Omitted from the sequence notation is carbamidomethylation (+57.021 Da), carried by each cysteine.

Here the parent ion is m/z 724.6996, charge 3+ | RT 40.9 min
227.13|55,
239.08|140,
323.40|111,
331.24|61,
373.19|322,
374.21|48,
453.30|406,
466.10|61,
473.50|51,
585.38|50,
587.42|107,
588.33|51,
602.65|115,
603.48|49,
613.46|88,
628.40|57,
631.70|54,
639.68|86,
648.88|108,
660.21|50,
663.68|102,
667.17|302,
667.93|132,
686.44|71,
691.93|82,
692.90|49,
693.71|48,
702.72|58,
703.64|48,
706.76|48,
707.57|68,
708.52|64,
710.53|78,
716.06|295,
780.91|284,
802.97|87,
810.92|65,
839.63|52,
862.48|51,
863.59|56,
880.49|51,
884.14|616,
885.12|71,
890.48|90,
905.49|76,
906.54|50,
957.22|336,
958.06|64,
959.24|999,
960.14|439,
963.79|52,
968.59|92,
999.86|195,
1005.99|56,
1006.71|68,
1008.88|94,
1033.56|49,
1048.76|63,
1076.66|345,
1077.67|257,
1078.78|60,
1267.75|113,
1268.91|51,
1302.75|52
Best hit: VRPFIPEELADMEGQERR
Match probability: 99%
Lower-ranked matches: none found
Elemental formula: C93H150N28O30S; Bond coverage: 10 of 17; Protein match: Kinesin-like protein (Tb08.26A17.630, Q57XC6); Protein positions: 91-108; Protein's organism: Trypanosoma brucei; Observed mass: 2171.077 Da
Peak identities:
227.13|55 (none),
239.08|140 (b2-NH3),
323.40|111 (y5 2+),
331.24|61 (y2),
373.19|322 (none),
374.21|48 (none),
453.30|406 (y7 2+),
466.10|61 (none),
473.50|51 (none),
585.38|50 (none),
587.42|107 (none),
588.33|51 (none),
602.65|115 (y10 2+),
603.48|49 (none),
613.46|88 (b5),
628.40|57 (y5-NH3),
631.70|54 (none),
639.68|86 (y16 3+),
648.88|108 (none),
660.21|50 (none),
663.68|102 (none),
667.17|302 (none),
667.93|132 (none),
686.44|71 (none),
691.93|82 (y17 3+),
692.90|49 (none),
693.71|48 (none),
702.72|58 (none),
703.64|48 (none),
706.76|48 (none),
707.57|68 (none),
708.52|64 (none),
710.53|78 (b6),
716.06|295 (none),
780.91|284 (none),
802.97|87 (none),
810.92|65 (none),
839.63|52 (b7),
862.48|51 (none),
863.59|56 (none),
880.49|51 (none),
884.14|616 (none),
885.12|71 (none),
890.48|90 (none),
905.49|76 (y7),
906.54|50 (y7 13C),
957.22|336 (none),
958.06|64 (none),
959.24|999 (y16 2+),
960.14|439 (none),
963.79|52 (none),
968.59|92 (b8),
999.86|195 (b17 2+),
1005.99|56 (none),
1006.71|68 (none),
1008.88|94 (none),
1033.56|49 (none),
1048.76|63 (none),
1076.66|345 (none),
1077.67|257 (none),
1078.78|60 (none),
1267.75|113 (b11),
1268.91|51 (b11 13C),
1302.75|52 (none)

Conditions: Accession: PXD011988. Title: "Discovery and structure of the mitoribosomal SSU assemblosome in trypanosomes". Sampled organism(s): Trypanosoma brucei brucei TREU927. Sample details: strain: TREU927; material: affinity-purified mitoribosomal small subunit assembly intermediate. Peptides were generated by digestion with trypsin. Acquisition instrument: LTQ Orbitrap Elite. Low-resolution MS/MS; allow 0.5 m/z on fragment masses.